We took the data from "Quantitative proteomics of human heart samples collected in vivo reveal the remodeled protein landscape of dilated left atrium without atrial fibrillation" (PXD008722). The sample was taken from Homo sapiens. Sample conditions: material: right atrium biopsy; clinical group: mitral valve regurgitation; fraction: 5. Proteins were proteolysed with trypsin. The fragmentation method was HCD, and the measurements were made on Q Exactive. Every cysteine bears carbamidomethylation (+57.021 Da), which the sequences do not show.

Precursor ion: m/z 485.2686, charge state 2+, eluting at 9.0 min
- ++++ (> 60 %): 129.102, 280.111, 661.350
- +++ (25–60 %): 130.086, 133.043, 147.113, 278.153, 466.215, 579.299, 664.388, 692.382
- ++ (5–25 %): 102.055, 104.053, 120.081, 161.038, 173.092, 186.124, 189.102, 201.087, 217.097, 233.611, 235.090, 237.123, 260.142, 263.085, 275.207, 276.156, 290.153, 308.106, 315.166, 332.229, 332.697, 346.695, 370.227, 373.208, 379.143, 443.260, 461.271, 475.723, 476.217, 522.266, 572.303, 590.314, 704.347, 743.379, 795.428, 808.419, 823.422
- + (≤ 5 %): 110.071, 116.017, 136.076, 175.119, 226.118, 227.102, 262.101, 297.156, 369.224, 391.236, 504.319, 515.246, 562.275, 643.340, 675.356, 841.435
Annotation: y(1) +K = 147.113 | y(2) +M = 278.153 | y(3) +I = 391.236 | y(4) +L = 504.319 | b(4) = 466.215 | b(4)^2 = 233.611 | b(5) +L = 579.299 | b(5)^2 = 290.153 | b(6) +I = 692.382 | b(6)^2 = 346.695 | b(7) +M = 823.422 | y(1)-18 = 129.102 | y(1)-17 = 130.086 | y(2)-18 = 260.142 | b(5)-17 = 562.275 | b(6)-17 = 675.356 | a(6) = 664.388 | a(7) = 795.428 | immonium M = 104.053 | immonium H = 110.071
Ranking:
1. RGHDLIMK: high
PTMs: none
Chemical formula: C41H72N14O11S
Monoisotopic mass: 968.5226 Da
Explained intensity: 44%
Bond coverage: 4 of 7
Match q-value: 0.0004
Species: Homo sapiens
Observed mass: 968.523 Da
Order taken from the database: R1-D4